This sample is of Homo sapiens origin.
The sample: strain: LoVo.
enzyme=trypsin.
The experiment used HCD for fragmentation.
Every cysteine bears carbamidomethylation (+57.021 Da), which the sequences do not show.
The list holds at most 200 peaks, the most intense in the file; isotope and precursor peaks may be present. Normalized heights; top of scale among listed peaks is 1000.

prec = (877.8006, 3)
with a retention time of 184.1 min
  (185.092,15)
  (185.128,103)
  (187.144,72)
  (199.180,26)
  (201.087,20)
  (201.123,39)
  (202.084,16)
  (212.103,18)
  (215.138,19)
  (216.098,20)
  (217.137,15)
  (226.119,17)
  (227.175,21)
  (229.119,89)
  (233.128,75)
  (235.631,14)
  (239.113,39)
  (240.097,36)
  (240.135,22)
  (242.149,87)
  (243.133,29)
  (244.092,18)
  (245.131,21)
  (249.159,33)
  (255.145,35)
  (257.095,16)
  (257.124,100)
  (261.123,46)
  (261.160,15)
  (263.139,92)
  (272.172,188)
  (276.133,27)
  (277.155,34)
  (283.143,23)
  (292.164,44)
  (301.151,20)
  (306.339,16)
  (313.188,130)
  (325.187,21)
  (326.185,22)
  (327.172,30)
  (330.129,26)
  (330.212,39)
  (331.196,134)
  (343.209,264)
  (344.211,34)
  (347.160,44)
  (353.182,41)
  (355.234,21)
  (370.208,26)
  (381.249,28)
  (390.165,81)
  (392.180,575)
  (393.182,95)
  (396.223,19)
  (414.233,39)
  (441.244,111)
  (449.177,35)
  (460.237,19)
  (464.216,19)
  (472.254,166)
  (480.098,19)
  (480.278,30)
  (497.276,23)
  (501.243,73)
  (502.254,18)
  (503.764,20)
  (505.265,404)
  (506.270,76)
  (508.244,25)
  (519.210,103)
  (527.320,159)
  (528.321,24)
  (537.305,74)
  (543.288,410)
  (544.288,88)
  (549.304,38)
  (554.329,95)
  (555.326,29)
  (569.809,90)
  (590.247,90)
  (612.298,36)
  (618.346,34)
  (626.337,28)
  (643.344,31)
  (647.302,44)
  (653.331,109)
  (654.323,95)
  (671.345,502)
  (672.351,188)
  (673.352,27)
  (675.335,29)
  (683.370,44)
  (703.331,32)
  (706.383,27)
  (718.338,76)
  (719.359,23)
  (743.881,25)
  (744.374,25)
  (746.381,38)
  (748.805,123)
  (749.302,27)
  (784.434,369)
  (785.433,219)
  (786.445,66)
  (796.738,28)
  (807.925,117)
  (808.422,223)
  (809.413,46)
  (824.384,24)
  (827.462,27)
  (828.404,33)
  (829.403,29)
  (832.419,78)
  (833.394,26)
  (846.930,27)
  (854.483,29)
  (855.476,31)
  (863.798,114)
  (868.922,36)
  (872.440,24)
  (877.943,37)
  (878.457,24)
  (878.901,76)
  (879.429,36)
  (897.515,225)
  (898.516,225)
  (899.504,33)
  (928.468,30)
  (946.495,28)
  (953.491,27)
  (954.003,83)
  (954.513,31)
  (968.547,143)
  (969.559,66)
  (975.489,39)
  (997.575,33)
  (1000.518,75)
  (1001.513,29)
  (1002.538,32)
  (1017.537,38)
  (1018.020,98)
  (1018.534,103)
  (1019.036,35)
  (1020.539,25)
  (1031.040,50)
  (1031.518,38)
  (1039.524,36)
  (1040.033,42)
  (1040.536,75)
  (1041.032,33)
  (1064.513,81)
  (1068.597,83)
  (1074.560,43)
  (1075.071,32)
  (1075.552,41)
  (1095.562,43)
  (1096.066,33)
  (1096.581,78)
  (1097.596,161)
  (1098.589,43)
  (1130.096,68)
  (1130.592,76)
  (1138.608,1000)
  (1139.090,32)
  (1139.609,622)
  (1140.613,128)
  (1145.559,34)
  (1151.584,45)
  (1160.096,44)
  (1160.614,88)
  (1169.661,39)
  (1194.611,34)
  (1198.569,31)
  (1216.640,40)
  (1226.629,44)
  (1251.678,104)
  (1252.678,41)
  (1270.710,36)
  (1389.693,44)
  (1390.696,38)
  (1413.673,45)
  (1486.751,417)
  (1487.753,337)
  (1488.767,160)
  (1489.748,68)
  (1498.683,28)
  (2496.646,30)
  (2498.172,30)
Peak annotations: {"185.128": "b(2)", "199.180": "internal LL-CO", "201.087": "internal EA", "215.138": "internal LE-CO", "227.175": "internal LL", "233.128": "internal PY-CO", "242.149": "internal LQ", "243.133": "internal LE", "255.145": "y(2)-NH3", "257.124": "internal QQ", "261.123": "internal PY", "263.139": "y(5)-H2O^2+", "272.172": "y(2)", "292.164": "internal YK", "301.151": "internal EK(carb)", "313.188": "b(3)", "326.185": "y(3)-NH3", "327.172": "y(6)-H2O^2+", "330.129": "internal EEA", "343.209": "y(3)", "344.211": "y(3) isotope", "355.234": "internal LLQ", "370.208": "internal LQQ", "390.165": "internal PYE", "396.223": "internal LEK(carb)-H2O", "414.233": "internal LEK(carb)", "441.244": "b(4)", "464.216": "internal EK(carb)Y", "472.254": "y(4)", "519.210": "internal PYEE", "537.305": "b(5)-NH3", "543.288": "y(5)", "544.288": "y(5) isotope", "549.304": "y(10)^2+", "554.329": "b(5)", "590.247": "internal PYEEA", "653.331": "y(6)-H2O", "654.323": "y(6)-NH3", "671.345": "y(6)", "672.351": "y(6) isotope", "673.352": "y(6) 2nd isotope", "683.370": "b(6)", "703.331": "internal PYEEAL", "743.881": "y(13)^2+", "784.434": "y(7)", "785.433": "y(7) isotope", "807.925": "y(14)^2+", "808.422": "y(14)^2+ isotope", "832.419": "b(13)^2+", "854.483": "b(7)", "897.515": "y(8)", "898.516": "y(8) isotope", "968.547": "y(9)", "969.559": "y(9) isotope", "1000.518": "b(8)-NH3", "1001.513": "b(8)-NH3 isotope", "1017.537": "b(8)", "1039.524": "y(17)^2+", "1040.033": "y(17)^2+ isotope", "1040.536": "y(17)^2+ 2nd isotope", "1041.032": "y(17)^2+ 3rd isotope", "1097.596": "y(10)", "1151.584": "y(19)-NH3^2+", "1160.096": "y(19)^2+", "1226.629": "y(11)", "1389.693": "y(12)", "1390.696": "y(12) isotope", "1486.751": "y(13)", "1487.753": "y(13) isotope", "1488.767": "y(13) 2nd isotope"}
Proposed peptide: ALQQLEK(carb)YKPYEEALLQAEAPR
P(correct): 98%
Modifications: carbamylation on K7
Mass error: +3.6 ppm
Matched intensity: 48%
Bond coverage: 19 of 21
Source protein: Spliceosome associated factor 3, U4/U6 recycling protein (SART3, Q15020)
Organism: Homo sapiens
Order taken from the database: A1-L2, P21-R22